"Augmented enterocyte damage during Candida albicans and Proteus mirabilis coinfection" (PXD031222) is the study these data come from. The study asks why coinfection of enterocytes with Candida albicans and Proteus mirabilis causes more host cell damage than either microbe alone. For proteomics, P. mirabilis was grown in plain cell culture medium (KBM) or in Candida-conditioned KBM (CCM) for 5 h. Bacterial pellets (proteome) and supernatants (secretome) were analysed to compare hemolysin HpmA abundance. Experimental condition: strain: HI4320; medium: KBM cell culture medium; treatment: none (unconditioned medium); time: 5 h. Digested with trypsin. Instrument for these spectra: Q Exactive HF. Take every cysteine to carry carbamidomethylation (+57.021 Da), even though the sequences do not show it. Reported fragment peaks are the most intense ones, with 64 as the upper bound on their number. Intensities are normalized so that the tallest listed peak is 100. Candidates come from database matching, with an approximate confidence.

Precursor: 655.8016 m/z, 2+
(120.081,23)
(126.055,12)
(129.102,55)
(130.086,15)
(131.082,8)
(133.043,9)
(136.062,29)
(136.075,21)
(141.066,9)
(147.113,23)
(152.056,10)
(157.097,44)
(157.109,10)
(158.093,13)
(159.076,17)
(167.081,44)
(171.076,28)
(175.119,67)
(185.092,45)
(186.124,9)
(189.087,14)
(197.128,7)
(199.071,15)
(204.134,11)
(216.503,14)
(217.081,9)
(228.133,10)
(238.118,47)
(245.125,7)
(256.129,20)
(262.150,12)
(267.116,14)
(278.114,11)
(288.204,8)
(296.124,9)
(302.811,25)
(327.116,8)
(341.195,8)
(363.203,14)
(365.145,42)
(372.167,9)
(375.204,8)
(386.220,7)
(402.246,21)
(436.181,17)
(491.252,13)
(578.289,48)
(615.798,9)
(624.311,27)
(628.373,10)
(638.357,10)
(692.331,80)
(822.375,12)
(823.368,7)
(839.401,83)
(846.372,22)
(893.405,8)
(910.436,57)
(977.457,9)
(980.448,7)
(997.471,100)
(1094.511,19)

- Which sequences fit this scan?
  ESPSAFNSQTSR
Reliability: 0.99

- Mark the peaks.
  F immonium: 120.081
int. SA-CO: 131.082
int. SA-H2O: 141.066
int. SP-CO: 157.097
y1-H2O: 157.109
y1-NH3: 158.093
int. SA: 159.076
int. SP-H2O: 167.081
y1: 175.119
int. SP: 185.092
a2: 189.087
b2-H2O: 199.071
b2: 217.081
int. PSA-H2O: 238.118
y2-NH3: 245.125
int. PSA: 256.129
y2: 262.150
b3-H2O: 296.124
y3: 363.203
y4: 491.252
y5: 578.289
y6: 692.331
y7-NH3: 822.375
y7: 839.401
y8-NH3: 893.405
y8: 910.436
y9-NH3: 980.448
y9: 997.471
y10: 1094.511